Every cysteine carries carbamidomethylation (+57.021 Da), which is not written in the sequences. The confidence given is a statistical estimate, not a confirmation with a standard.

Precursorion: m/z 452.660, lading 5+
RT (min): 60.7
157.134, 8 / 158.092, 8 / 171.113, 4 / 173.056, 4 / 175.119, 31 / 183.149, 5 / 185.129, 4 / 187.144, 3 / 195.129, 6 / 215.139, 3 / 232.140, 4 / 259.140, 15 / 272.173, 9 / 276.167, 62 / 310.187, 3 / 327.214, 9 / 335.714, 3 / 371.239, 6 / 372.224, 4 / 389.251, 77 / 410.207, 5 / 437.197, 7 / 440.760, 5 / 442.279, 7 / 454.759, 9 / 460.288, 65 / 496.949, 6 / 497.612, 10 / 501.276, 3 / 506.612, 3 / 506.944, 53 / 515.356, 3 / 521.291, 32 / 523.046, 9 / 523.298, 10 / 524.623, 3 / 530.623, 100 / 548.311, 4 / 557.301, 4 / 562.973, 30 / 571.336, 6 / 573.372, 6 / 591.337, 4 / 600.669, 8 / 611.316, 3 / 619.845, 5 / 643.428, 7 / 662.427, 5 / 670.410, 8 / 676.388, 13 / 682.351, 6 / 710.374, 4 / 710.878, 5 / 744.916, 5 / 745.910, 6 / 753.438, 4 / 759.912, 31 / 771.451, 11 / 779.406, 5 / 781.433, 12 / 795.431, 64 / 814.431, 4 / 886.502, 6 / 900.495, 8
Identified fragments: 157.134 -> internal-LA-CO | 158.092 -> y1-NH3 | 171.113 -> b2 | 175.119 -> y1 | 185.129 -> internal-LA | 187.144 -> internal-LT-CO | 195.129 -> y3^2 | 215.139 -> internal-LT | 259.140 -> y2-NH3 | 276.167 -> y2 | 310.187 -> b3-NH3 | 327.214 -> b3 | 335.714 -> y6^2 | 371.239 -> y3-H2O | 372.224 -> y3-NH3 | 389.251 -> y3 | 442.279 -> y4-H2O | 454.759 -> b8^2 | 460.288 -> y4 | 496.949 -> y13^3 | 506.944 -> b13^3 | 530.623 -> b14^3 | 562.973 -> b15^3 | 571.336 -> b5 | 573.372 -> y5 | 600.669 -> b16^3 | 619.845 -> y11^2 | 670.410 -> b6 | 676.388 -> y12^2 | 744.916 -> y13^2 | 753.438 -> b7-H2O | 759.912 -> b13^2 | 771.451 -> b7 | 795.431 -> b14^2 | 900.495 -> b16^2
Peptide call: GLRPFVTHLDRPEAPLALTR (prob. 99%)
Elemental formula: C102H167N31O27 | Calculated monoisotopic mass: 2258.2648 Da | Bond coverage: 14 of 19 | Protein's organism: Myxococcus xanthus | Precursor neutral mass: 2258.264 Da | Residues whose order the peaks leave open: G1-L2, P4-F5, D10-E13

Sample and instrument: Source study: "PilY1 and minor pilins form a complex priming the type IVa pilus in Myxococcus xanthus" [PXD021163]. Sample from Myxococcus xanthus DK 1622. Sample conditions: strain: DK1622 derivative. Protein cleavage by trypsin. Instrument of acquisition: Q Exactive.